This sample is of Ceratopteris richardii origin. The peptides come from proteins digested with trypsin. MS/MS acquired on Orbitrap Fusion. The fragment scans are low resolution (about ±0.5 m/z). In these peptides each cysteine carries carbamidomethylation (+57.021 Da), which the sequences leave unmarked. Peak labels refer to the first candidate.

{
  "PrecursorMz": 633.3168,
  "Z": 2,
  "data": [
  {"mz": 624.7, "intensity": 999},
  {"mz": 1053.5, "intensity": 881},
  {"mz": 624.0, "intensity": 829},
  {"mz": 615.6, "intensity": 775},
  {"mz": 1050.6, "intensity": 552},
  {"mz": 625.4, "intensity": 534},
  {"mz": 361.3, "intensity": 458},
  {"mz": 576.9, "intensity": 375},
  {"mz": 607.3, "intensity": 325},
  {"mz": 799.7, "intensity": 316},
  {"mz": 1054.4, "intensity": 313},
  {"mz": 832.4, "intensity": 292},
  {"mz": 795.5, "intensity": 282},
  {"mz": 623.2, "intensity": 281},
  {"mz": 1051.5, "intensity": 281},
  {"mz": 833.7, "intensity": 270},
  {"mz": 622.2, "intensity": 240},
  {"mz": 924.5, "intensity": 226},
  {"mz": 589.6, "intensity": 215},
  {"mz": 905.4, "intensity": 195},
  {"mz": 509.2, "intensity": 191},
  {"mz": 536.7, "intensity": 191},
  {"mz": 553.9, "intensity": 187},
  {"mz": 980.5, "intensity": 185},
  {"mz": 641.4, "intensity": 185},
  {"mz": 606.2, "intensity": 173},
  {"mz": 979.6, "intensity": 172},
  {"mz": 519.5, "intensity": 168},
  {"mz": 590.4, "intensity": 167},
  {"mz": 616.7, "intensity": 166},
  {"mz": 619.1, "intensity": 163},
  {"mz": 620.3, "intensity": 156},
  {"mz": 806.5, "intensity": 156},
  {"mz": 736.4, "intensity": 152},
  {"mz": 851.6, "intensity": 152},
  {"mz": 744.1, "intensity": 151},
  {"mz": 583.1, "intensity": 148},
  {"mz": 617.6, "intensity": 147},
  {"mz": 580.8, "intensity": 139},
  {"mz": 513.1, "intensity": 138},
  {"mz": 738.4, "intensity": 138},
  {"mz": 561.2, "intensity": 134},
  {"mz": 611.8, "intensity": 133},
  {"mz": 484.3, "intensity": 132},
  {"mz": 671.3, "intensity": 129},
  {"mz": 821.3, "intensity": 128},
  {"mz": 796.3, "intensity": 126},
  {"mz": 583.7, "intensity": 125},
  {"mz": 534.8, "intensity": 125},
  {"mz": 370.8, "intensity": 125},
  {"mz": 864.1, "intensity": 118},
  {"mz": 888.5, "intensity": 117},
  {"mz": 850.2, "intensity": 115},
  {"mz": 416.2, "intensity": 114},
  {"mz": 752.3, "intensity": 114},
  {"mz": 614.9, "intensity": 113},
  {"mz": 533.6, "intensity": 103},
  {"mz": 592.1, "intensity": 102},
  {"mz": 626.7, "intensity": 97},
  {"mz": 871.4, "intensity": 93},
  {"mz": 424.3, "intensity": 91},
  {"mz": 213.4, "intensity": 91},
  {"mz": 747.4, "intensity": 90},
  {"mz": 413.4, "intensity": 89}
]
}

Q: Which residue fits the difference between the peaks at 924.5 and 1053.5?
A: With a residue mass of 129.0, glutamate (E) matches the gap of 129.0.

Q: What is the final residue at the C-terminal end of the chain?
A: Lysine, symbol K.

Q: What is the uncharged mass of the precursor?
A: 1264.619 Da, where the mass equals 2 times (m/z − 1.00728).

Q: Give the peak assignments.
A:
m/z 625.4: y5
m/z 738.4: y6
m/z 795.5: y7
m/z 924.5: y8
m/z 1053.5: y9
m/z 641.4: b6
m/z 624.7: prec-H2O^2
m/z 796.3: y7+i
m/z 1054.4: y9+i

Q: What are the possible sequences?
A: VLEEGIEAYDK
Confidence in the match: near certain, 99%

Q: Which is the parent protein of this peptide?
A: Uncharacterized protein (KP509_06G009400, A0A8T2UK83), residues 162 to 172; number of other genes with the same peptide: 1.